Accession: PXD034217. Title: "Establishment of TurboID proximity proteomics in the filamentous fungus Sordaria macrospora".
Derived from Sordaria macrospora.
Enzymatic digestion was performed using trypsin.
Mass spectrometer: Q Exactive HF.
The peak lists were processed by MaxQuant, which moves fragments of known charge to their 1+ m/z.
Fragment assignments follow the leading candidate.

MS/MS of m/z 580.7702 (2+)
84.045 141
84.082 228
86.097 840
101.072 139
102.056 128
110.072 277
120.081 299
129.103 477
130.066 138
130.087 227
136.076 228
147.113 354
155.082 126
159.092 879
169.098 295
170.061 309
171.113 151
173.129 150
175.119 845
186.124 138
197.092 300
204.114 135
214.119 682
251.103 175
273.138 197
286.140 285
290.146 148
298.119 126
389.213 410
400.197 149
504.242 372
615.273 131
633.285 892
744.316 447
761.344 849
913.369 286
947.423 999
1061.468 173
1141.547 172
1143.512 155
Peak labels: [(175.12, "y_1 +R"), (290.15, "y_2 +D"), (389.21, "y_3 +V"), (504.24, "y_4 +D"), (633.29, "y_5 +E"), (761.34, "y_6 +Q"), (947.42, "y_7 +W"), (1061.47, "y_8 +N"), (214.12, "b_2 +VN"), (400.20, "b_3 +W"), (615.27, "y_5-H2O"), (744.32, "y_6-NH3"), (197.09, "b_2-NH3"), (186.12, "a_2"), (84.05, "E-H2O immonium"), (101.07, "Q immonium"), (102.06, "E immonium"), (159.09, "W immonium")]
Sequence: VNWQEDVDR
P(correct): 0.99
Other contenders: nothing close
Calculated mass: 1159.5258 Da
Precursor mass error: +0.0 ppm
Share of listed intensity explained: 58%
Bond coverage: 8 of 8
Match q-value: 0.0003
Protein: Pyruvate kinase (SMACR_04927, A0A8S8ZME6)
Taxon: Sordaria macrospora